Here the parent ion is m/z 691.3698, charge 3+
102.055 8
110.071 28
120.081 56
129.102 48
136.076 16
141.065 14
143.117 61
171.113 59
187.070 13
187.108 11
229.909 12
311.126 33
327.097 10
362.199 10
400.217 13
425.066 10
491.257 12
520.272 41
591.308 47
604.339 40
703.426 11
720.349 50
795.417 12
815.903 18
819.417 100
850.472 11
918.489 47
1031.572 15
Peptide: AVASAIANQSQLVVEAGTGTGK
Confidence in the match: very likely
Next best: none in contention
Theoretical neutral mass: 2071.0909 Da | Error: -1.6 ppm | Intensity explained: 63% | Cleavages seen: 9 of 21
Peak identities:
y4 362.199
y6 520.272
y7 591.308
y8 720.349
y9 819.417
y10 918.489
y11 1031.572
b2 171.113
b5 400.217
y1-H2O 129.102
y2-NH3 187.108
a2 143.117
E immonium 102.055

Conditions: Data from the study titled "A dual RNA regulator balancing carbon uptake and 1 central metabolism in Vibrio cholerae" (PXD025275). Sample organism: Vibrio cholerae O1 biovar El Tor str. N16961. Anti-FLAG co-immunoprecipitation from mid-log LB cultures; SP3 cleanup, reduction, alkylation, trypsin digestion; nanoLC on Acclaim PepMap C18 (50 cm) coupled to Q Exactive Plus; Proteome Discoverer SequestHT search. Sample conditions: material: cell lysate immunoprecipitate; genotype: wild type with empty vector control; treatment: anti-FLAG pull-down; medium: LB; time: mid-log phase. Proteins were cut into peptides with trypsin. How were the spectra acquired? On Q Exactive Plus, using HCD.